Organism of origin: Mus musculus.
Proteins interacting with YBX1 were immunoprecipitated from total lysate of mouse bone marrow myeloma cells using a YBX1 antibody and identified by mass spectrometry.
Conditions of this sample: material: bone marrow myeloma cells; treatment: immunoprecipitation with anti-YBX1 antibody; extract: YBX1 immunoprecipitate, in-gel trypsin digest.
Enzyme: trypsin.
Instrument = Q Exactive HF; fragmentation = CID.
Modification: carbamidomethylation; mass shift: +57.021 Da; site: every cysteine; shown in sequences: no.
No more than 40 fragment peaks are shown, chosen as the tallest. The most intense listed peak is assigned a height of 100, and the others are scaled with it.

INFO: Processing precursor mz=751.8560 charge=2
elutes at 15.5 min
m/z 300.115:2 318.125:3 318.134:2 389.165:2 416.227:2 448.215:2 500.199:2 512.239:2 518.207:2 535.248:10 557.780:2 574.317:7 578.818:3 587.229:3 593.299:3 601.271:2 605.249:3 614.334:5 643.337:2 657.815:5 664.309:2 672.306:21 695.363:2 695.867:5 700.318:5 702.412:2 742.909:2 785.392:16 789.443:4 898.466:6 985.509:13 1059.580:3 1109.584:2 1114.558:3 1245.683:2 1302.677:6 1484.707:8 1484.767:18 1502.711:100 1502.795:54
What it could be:
1) STEAESILHSEGSR (99%)
Mods: none; Chemical formula: C60H99N19O26; Precursor mass error: -2.3 ppm; Backbone bonds with an ion: 9 of 13; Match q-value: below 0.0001; Species: Mus musculus; Order taken from the database: S1-T2, E11-R14
Assignments:
448.22: y4
535.25: y5
672.31: y6
785.39: y7
898.47: y8
985.51: y9
1114.56: y10
557.78: y10++
593.30: y11++
657.82: y12++
318.13: b3
389.17: b4
518.21: b5
605.25: b6
300.12: b3-H2O
500.20: b5-H2O
587.23: b6-H2O
700.32: b7-H2O
1502.71: precursor